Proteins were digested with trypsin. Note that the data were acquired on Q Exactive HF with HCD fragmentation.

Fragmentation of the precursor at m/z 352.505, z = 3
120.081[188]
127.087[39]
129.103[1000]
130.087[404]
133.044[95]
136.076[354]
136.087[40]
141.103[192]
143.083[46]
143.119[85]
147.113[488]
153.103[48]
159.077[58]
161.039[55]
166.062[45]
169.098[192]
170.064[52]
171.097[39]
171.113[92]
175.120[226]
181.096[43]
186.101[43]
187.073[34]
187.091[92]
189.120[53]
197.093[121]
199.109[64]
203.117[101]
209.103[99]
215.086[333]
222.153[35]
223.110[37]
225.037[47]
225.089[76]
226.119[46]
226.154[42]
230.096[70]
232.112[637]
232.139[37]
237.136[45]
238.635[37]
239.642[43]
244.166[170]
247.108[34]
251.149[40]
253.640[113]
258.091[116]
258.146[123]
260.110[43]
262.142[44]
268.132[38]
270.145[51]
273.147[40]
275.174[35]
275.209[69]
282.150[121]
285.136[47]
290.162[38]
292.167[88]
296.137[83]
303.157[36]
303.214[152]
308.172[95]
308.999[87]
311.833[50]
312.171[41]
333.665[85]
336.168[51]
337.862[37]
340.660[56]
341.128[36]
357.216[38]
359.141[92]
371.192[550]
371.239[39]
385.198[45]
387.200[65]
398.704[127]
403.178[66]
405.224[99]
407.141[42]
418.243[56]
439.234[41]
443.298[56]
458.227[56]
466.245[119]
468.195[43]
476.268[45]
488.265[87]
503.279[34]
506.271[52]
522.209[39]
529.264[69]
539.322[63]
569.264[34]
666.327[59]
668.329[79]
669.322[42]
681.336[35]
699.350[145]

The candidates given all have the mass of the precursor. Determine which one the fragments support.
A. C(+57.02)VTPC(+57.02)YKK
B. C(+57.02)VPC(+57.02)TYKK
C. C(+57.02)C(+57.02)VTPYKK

Answer: B (C(+57.02)VPC(+57.02)TYKK).

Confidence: firm, 99%
Ions assigned: 129.10 (y1-H2O), 130.09 (y1-NH3), 133.04 (a1), 136.08 (imm(Y)), 147.11 (y1), 232.11 (a2), 260.11 (b2), 275.21 (y2), 341.13 (PC(+57.02)T-H2O internal), 359.14 (PC(+57.02)T internal), 398.70 (y6 2+), 439.23 (y7-H2O 2+), 539.32 (y4), 681.34 (y5-H2O), 699.35 (y5)